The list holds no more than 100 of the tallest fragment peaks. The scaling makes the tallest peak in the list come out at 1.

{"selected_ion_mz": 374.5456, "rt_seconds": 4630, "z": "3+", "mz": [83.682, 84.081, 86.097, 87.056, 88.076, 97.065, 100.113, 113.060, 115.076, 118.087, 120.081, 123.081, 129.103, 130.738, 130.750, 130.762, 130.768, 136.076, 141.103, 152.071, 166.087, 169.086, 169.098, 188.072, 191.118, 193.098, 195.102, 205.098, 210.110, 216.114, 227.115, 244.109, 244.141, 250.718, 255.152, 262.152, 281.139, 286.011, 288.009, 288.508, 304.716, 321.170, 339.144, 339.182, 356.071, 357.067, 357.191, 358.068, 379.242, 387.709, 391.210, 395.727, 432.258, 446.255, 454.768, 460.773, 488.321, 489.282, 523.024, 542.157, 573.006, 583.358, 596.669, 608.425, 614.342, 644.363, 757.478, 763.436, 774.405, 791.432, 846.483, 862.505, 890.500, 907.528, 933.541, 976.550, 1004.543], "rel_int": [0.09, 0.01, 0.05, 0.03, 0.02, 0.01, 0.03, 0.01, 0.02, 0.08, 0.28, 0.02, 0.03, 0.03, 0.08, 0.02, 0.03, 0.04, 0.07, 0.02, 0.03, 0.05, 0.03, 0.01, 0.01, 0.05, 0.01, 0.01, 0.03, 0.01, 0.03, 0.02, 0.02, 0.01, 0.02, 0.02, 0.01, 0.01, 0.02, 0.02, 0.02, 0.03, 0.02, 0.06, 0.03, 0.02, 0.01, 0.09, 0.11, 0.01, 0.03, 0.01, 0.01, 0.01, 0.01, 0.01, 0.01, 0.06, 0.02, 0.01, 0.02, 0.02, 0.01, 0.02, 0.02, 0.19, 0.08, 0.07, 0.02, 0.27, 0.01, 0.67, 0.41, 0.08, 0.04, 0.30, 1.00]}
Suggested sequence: SRFPRFVNV
How sure: 99%
Other possibilities: none
Mods: none | Precursor error: +0.7 ppm | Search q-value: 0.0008 | Protein: Azurocidin (AZU1, P20160) | Neutral mass: 1120.615 Da | Order not shown by the fragments: S1-R2, P4-R5
Explained peaks: 87.06 imm. N | 118.09 y1 | 120.08 imm. F | 227.12 b2-NH3 | 244.14 b2 | 387.71 b6-NH3 2+ | 391.21 b3 | 614.34 int(PRFVN) | 644.36 b5 | 763.44 a6 | 774.41 b6-NH3 | 791.43 b6 | 862.51 a7 | 890.50 b7 | 976.55 a8 | 1004.54 b8

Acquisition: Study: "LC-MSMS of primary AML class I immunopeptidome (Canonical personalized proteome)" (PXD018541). Sample species: Homo sapiens. Data were acquired on peptides that had not been treated with a protease. Spectra were acquired on Q Exactive HF.